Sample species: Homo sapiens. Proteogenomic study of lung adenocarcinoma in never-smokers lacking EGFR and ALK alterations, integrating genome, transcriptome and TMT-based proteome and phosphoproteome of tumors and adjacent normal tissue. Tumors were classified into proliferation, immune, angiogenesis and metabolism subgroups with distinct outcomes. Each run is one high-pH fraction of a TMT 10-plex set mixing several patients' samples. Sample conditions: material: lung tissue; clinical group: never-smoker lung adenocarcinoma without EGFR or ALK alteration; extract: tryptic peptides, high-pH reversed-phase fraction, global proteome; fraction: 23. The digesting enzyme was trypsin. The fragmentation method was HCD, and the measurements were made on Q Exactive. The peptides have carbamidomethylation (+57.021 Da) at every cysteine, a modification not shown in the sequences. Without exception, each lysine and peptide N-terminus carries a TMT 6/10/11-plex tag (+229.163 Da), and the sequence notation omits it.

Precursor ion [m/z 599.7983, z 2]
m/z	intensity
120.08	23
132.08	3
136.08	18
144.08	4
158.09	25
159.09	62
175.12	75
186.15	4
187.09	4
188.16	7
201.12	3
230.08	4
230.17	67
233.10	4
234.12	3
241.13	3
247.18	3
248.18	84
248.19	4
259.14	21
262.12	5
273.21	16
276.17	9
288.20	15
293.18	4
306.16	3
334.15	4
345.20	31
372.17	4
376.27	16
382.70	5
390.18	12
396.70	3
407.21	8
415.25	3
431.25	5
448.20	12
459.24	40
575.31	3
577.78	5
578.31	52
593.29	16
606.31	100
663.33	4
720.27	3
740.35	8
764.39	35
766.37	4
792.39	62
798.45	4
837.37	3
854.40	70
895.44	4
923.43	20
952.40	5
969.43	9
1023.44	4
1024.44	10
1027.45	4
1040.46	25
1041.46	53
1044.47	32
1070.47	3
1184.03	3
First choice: DNFWMTR, secure
Mods: only the fixed ones
Theoretical neutral mass: 1197.5804 Da
Intensity explained: 67%
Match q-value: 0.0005
Species: Homo sapiens
Fragment matches: [(606.31, "b3"), (175.12, "y1"), (854.40, "y6"), (230.17, "cleaved tag"), (159.09, "immonium W"), (792.39, "b4"), (578.31, "a3"), (459.24, "b2"), (764.39, "a4"), (345.20, "b1"), (158.09, "y1-NH3"), (120.08, "immonium F"), (259.14, "y2-NH3"), (923.43, "b5"), (593.29, "y4"), (448.20, "internal-NFW"), (390.18, "y3-NH3"), (276.17, "y2"), (407.21, "y3"), (740.35, "y5"), (262.12, "internal-NF"), (431.25, "a2"), (233.10, "internal-MT"), (334.15, "internal-FW"), (895.44, "a5"), (306.16, "internal-FW-CO"), (234.12, "internal-NF-CO"), (837.37, "y6-NH3")]